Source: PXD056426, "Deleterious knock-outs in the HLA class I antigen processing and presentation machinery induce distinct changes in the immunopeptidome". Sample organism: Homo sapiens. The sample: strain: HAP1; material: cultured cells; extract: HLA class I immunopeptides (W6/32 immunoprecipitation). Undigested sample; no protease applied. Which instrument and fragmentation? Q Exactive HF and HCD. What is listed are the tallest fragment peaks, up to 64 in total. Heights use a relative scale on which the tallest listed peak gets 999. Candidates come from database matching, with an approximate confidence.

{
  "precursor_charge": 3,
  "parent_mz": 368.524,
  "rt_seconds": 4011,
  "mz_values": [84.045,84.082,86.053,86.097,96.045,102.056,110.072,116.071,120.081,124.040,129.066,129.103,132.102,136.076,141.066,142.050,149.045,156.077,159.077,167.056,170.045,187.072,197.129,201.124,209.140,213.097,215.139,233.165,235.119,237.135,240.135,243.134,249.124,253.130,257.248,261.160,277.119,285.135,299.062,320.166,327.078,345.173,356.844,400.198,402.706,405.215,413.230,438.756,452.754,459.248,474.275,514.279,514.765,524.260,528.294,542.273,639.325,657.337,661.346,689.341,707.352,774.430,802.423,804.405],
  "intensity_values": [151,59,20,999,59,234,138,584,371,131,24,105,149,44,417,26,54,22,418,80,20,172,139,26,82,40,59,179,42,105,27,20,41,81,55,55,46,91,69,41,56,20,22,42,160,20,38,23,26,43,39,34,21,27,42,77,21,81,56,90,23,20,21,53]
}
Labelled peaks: Imm-E-H2O at 84.045 | Imm-K-NH3 at 84.082 | Imm-L/I at 86.097 | Imm-E at 102.056 | Imm-H at 110.072 | y1 at 116.071 | Imm-F at 120.081 | a2 at 159.077 | b2 at 187.072 | internal EI-CO at 215.139 | internal IF-CO at 233.165 | y2-H2O at 235.119 | internal EI at 243.134 | internal FE-CO at 249.124 | y2 at 253.130 | internal IF at 261.160 | internal FE at 277.119 | internal FH at 285.135 | y5-H2O++ at 320.166 | y3 at 400.198 | y6++ at 402.706 | internal FEK at 405.215 | internal KFH at 413.230 | y7++ at 459.248 | y8-H2O++ at 514.765 | y4 at 528.294 | internal EKFH at 542.273 | y5-H2O at 639.325 | y5 at 657.337 | y6 at 804.405
Possible peptides: {"GEIFEKFHP": 0.99}
Modifications: none; Calculated monoisotopic mass: 1102.5447 Da; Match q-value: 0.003; Protein: NADH dehydrogenase [ubiquinone] 1 subunit C2 (NDUFC2, O95298); Location: 109-117; Measured neutral mass: 1102.550 Da